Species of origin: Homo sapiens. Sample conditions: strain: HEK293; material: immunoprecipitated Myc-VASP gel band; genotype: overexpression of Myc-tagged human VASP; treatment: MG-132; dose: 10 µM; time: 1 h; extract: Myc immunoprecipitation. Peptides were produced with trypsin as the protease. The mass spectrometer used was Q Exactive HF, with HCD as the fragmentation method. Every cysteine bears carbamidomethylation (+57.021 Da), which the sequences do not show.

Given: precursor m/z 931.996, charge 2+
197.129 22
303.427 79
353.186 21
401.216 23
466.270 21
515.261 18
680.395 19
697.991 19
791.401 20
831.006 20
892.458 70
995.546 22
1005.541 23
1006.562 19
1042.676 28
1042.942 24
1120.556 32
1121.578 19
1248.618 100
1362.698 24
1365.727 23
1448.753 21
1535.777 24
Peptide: ITISSLQDLTLYNPER (near certain, 99%)
Mods: none
Chemical formula: C82H135N21O28
Calculated monoisotopic mass: 1861.9785 Da
Intensity explained: 51%
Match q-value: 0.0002
Protein's organism: Homo sapiens
Observed mass: 1861.977 Da
What each peak is: {"197.129": "b2-H2O", "401.216": "y3", "515.261": "y4", "791.401": "y6", "892.458": "y7", "1005.541": "y8", "1120.556": "y9", "1248.618": "y10", "1448.753": "y12", "1535.777": "y13"}